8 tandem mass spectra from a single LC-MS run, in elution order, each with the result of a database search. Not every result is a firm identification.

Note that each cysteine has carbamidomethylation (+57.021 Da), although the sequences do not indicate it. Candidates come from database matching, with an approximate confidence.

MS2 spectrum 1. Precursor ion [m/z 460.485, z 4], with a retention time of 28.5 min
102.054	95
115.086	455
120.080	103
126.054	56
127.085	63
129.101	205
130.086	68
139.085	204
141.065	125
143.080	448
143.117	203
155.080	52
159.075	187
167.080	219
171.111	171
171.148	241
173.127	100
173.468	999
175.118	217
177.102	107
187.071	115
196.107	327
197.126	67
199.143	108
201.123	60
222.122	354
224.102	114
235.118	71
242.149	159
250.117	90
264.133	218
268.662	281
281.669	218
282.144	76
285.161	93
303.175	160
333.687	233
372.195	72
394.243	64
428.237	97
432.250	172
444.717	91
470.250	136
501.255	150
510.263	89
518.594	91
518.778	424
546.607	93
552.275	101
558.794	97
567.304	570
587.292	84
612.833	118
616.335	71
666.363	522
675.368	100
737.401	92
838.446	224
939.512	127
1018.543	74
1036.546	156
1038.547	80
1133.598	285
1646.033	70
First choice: AAVVTS[Phospho]PPPTTAPHKER 75% / AAVVT[Phospho]SPPPTTAPHKER 25%
The fragments leave the site open.
Ions assigned, assuming the first:
| m/z | ion |
|---|---|
| 567.304 | y10++ |
| 666.363 | y5+ |
| 115.086 | a2+ |
| 143.080 | b2+ |
| 518.778 | y9++ |
| 1133.598 | y10+ |
| 171.148 | internal VV-CO |
| 333.687 | y5++ |
| 838.446 | y7+ |
| 175.118 | y1+ |
| 143.117 | internal AV-CO |
| 432.250 | y3+ |
| 171.111 | internal AV |
| 242.149 | b3+ |
| 1036.546 | y9+ |
| 470.250 | y8++ |
| 199.143 | internal VV |
| 173.127 | internal VT-CO |
| 558.794 | y10-NH3++ |
| 102.054 | imm E |
| 285.161 | y4++ |
| 737.401 | y6+ |
| 510.263 | y9-NH3++ |
| 1018.543 | y9-H2O+ |
| 235.118 | internal PH |
| 201.123 | internal VT |

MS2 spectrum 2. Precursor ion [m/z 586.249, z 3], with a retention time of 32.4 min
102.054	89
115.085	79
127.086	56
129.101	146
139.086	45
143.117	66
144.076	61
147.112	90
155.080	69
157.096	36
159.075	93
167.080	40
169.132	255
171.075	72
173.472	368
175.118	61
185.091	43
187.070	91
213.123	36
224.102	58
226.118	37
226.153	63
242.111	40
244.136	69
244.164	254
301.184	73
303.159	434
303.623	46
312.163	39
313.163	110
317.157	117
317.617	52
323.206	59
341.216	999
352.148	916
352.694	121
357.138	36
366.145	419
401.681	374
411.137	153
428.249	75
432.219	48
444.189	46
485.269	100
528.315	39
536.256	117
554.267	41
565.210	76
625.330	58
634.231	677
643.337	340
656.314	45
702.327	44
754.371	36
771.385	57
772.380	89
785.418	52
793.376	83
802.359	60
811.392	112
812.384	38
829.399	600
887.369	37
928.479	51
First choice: SRS[Phospho]PGS[Phospho]PVGEGTGSPPK 90% / S[Phospho]RSPGS[Phospho]PVGEGTGSPPK 10%
The fragments leave the site open.
Ions assigned, assuming the first:
| m/z | ion |
|---|---|
| 341.216 | y3+ |
| 634.231 | b6-H3PO4+ |
| 829.399 | y9+ |
| 366.145 | b7-H3PO4++ |
| 643.337 | y7+ |
| 244.164 | y2+ |
| 411.137 | b3+ |
| 129.101 | y1-H2O+ |
| 811.392 | y9-H2O+ |
| 313.163 | b3-H3PO4+ |
| 485.269 | y5+ |
| 159.075 | internal GT |
| 187.070 | internal GE |
| 147.112 | y1+ |
| 102.054 | imm E |
| 772.380 | y8+ |
| 565.210 | b5+ |
| 428.249 | y4+ |
| 155.080 | internal PG |
| 244.136 | b2+ |
| 226.153 | y2-H2O+ |
| 323.206 | y3-H2O+ |
| 625.330 | y7-H2O+ |
| 224.102 | internal GSP-H2O |
| 127.086 | internal PG-CO |
| 317.617 | b6-H3PO4++ |
| 444.189 | b9-H3PO4++ |
| 185.091 | internal SP |
| 242.111 | internal GSP |
| 167.080 | internal SP-H2O |
| 887.369 | b9-H3PO4+ |
| 157.096 | internal VG |
| 754.371 | y8-H2O+ |

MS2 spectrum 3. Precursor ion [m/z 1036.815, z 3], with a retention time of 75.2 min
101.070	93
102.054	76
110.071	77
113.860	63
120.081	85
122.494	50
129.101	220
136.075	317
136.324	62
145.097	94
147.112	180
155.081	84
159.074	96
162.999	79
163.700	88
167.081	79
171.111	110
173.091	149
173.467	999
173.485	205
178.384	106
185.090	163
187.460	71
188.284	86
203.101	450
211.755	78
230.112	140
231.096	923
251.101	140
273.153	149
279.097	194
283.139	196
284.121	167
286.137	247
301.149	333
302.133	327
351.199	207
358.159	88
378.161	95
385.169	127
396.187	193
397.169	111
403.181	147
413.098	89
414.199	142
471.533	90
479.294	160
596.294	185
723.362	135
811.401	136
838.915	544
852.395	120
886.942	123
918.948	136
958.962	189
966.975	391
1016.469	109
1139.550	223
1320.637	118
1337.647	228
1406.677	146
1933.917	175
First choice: TEATQGLDYVPSAGTIS[Phospho]PTSSLEEDKGFK 85%
Ions assigned:
| m/z | ion |
|---|---|
| 231.096 | b2+ |
| 203.101 | a2+ |
| 966.975 | y19-H3PO4++ |
| 301.149 | internal ATQ |
| 302.133 | b3+ |
| 136.075 | imm Y |
| 286.137 | internal GLD |
| 1337.647 | y12+ |
| 1139.550 | y10+ |
| 129.101 | y1-H2O+ |
| 351.199 | y3+ |
| 283.139 | internal ATQ-H2O |
| 279.097 | internal DY |
| 147.112 | y1+ |
| 284.121 | b3-H2O+ |
| 185.090 | internal PS |
| 479.294 | y4+ |
| 173.091 | internal AT |
| 403.181 | b4+ |
| 1406.677 | y13-H3PO4+ |
| 230.112 | internal TQ |
| 251.101 | internal DY-CO |
| 723.362 | y6+ |
| 385.169 | b4-H2O+ |
| 171.111 | internal GL |
| 159.074 | internal SA |
| 378.161 | internal DYV |
| 145.097 | internal AT-CO |
| 101.070 | imm Q |
| 120.081 | imm F |
| 155.081 | internal AT-H2O |
| 167.081 | internal PS-H2O |
| 102.054 | imm E |

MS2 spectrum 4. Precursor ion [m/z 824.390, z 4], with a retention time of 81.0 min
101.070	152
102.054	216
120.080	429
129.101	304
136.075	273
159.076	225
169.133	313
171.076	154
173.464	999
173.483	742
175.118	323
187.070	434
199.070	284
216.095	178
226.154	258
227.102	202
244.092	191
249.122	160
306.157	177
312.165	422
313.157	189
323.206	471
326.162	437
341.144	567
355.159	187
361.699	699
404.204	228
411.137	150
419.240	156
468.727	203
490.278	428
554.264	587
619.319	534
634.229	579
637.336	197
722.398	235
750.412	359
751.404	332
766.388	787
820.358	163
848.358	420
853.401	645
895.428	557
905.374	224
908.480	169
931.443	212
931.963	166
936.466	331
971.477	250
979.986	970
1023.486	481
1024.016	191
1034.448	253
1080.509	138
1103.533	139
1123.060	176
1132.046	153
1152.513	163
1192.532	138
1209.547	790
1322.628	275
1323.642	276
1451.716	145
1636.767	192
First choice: SRS[Phospho]PGSPVGEGTGSPPKWQIGEQEFEALMR 80% / S[Phospho]RSPGSPVGEGTGSPPKWQIGEQEFEALMR 15%
The fragments leave the site open.
Ions assigned, assuming the first:
| m/z | ion |
|---|---|
| 979.986 | y16++ |
| 1209.547 | y10+ |
| 766.388 | y6+ |
| 554.264 | b6-H3PO4+ |
| 634.229 | b6-H2O+ |
| 895.428 | y7+ |
| 619.319 | y5+ |
| 1023.486 | y8+ |
| 323.206 | internal PPK |
| 326.162 | b7-H3PO4++ |
| 187.070 | internal GE |
| 120.080 | imm F |
| 490.278 | y4+ |
| 848.358 | b8+ |
| 175.118 | y1+ |
| 1323.642 | y11+ iso1 |
| 1322.628 | y11+ |
| 226.154 | internal PK |
| 971.477 | y16-NH3++ |
| 404.204 | b9-H3PO4++ |
| 159.076 | internal GT |
| 905.374 | b9+ |
| 102.054 | imm E |
| 468.727 | b10-H3PO4++ |
| 1636.767 | y13+ |
| 244.092 | internal GEG |
| 313.157 | b3-H3PO4+ |
| 216.095 | internal GTG |
| 306.157 | y2+ |
| 419.240 | y3+ |
| 101.070 | imm Q |
| 411.137 | b3+ |
| 1192.532 | y10-NH3+ |

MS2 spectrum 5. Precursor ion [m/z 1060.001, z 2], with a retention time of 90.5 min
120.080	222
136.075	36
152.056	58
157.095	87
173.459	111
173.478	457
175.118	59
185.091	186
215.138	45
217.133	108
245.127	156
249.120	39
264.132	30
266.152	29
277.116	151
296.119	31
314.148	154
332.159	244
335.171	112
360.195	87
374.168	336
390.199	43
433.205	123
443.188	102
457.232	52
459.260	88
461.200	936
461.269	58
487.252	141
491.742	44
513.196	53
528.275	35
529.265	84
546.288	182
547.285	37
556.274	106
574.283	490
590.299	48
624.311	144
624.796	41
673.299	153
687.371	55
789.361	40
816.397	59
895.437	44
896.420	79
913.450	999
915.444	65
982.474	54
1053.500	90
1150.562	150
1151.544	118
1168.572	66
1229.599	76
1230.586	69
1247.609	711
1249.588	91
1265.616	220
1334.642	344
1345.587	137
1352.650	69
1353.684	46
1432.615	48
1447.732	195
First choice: SPFEIISPPAS[Phospho]PPEMVGQR 99%
Ions assigned:
| m/z | ion |
|---|---|
| 913.450 | y8+ |
| 461.200 | b4+ |
| 1247.609 | y12-H3PO4+ |
| 574.283 | b5+ |
| 1334.642 | y13-H3PO4+ |
| 374.168 | internal PFE |
| 332.159 | b3+ |
| 120.080 | imm F |
| 1447.732 | y14-H3PO4+ |
| 185.091 | b2+ |
| 546.288 | a5+ |
| 245.127 | internal PF |
| 314.148 | b3-H2O+ |
| 673.299 | y12++ |
| 277.116 | internal FE |
| 1150.562 | y11-H3PO4+ |
| 624.311 | y12-H3PO4++ |
| 487.252 | internal PFEI |
| 1345.587 | y12+ |
| 433.205 | a4+ |
| 217.133 | internal PF-CO |
| 556.274 | b5-H2O+ |
| 443.188 | b4-H2O+ |
| 1053.500 | y10-H3PO4+ |
| 459.260 | y4+ |
| 360.195 | y3+ |
| 157.095 | a2+ |
| 896.420 | y8-NH3+ |
| 816.397 | y7+ |
| 175.118 | y1+ |
| 687.371 | b6+ |
| 982.474 | y9-H3PO4+ |
| 1432.615 | y13+ |
| 590.299 | y5+ |
| 491.742 | y9-H3PO4++ |
| 895.437 | y8-H2O+ |
| 390.199 | internal FEI |
| 249.120 | internal FE-CO |

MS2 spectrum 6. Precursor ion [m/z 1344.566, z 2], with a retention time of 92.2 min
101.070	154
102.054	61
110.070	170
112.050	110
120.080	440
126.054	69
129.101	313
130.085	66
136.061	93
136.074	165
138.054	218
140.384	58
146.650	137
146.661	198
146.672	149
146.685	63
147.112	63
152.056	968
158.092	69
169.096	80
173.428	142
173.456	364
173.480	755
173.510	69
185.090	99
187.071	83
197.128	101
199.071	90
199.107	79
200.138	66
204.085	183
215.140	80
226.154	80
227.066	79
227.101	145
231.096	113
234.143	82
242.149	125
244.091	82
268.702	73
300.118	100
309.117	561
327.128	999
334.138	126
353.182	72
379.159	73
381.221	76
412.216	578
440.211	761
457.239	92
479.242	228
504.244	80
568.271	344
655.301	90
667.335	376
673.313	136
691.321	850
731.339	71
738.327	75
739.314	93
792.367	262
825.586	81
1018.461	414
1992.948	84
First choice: [Gln->pyro-Glu]-QSQIQVFEDGADTTS[Phospho]PETPDSSASK 75% / [Gln->pyro-Glu]-QSQIQVFEDGADT[Phospho]TSPETPDSSASK 15% / [Gln->pyro-Glu]-QSQIQVFEDGADTT[Phospho]SPETPDSSASK 10%
The fragments leave the site open.
Ions assigned, assuming the first:
| m/z | ion |
|---|---|
| 327.128 | b3+ |
| 691.321 | y7+ |
| 440.211 | b4+ |
| 412.216 | a4+ |
| 309.117 | b3-H2O+ |
| 120.080 | imm F |
| 1018.461 | y10+ |
| 667.335 | b6+ |
| 568.271 | b5+ |
| 129.101 | y1-H2O+ |
| 792.367 | y8+ |
| 479.242 | y5+ |
| 101.070 | imm Q |
| 227.101 | internal PE |
| 673.313 | y7-H2O+ |
| 242.149 | internal QI |
| 231.096 | internal ET |
| 300.118 | internal PDS |
| 457.239 | internal SQIQ |
| 199.071 | b2+ |
| 187.071 | internal AD |
| 234.143 | y2+ |
| 244.091 | internal DGA |
| 504.244 | internal QVFE |
| 199.107 | internal TP |
| 738.327 | y15-H3PO4++ |
| 130.085 | y1-NH3+ |
| 147.112 | y1+ |
| 102.054 | imm E |

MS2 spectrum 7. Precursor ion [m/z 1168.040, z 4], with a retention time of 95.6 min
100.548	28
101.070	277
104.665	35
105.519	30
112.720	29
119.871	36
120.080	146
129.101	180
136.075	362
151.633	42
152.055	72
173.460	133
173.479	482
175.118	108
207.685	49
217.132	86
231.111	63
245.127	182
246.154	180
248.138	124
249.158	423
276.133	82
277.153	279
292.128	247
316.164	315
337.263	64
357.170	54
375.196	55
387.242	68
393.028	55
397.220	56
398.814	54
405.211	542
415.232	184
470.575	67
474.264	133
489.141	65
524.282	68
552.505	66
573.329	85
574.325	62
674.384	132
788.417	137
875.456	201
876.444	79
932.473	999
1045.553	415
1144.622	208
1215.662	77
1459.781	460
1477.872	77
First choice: IYQFPDCDSDEDEDFKLQDQALKES[Phospho]IPFAVIGSNTVVEAR 45% / IYQFPDCDS[Phospho]DEDEDFKLQDQALKESIPFAVIGSNTVVEAR 40%
The fragments leave the site open.
Ions assigned, assuming the first:
| m/z | ion |
|---|---|
| 932.473 | y9+ |
| 405.211 | b3+ |
| 1459.781 | y14+ |
| 249.158 | a2+ |
| 1045.553 | y10+ |
| 136.075 | imm Y |
| 316.164 | internal PFA |
| 277.153 | b2+ |
| 101.070 | imm Q |
| 292.128 | internal YQ |
| 1144.622 | y11+ |
| 875.456 | y8+ |
| 415.232 | internal PFAV |
| 245.127 | internal FP |
| 246.154 | y2+ |
| 120.080 | imm F |
| 788.417 | y7+ |
| 474.264 | y4+ |
| 674.384 | y6+ |
| 248.138 | internal QF-CO |
| 175.118 | y1+ |
| 217.132 | internal FP-CO |
| 573.329 | y5+ |
| 276.133 | internal QF |
| 1215.662 | y12+ |
| 489.141 | internal DEDE |
| 375.196 | y3+ |

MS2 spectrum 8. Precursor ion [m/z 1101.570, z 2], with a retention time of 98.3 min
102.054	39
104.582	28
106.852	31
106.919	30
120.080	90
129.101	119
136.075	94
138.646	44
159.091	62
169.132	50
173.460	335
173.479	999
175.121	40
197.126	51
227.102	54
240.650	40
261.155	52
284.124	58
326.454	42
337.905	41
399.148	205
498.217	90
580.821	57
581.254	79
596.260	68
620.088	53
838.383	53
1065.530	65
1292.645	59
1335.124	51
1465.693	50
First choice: VPEGDVTVILNNLLEGYDNK 90%
Ions assigned:
| m/z | ion |
|---|---|
| 129.101 | y1-H2O+ |
| 136.075 | imm Y |
| 498.217 | b5+ |
| 596.260 | y5+ |
| 1065.530 | y9+ |
| 1292.645 | y11+ |
| 838.383 | y7+ |
| 261.155 | y2+ |
| 197.126 | b2+ |
| 169.132 | a2+ |
| 102.054 | imm E |

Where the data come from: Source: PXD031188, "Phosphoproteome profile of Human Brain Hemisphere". The origin of the sample is Homo sapiens. Experimental condition: material: brain, frontal cortex; hemisphere: right; extract: TiO2 phosphopeptide enrichment. Protease: trypsin. Instrument: Orbitrap Fusion; fragmentation: HCD.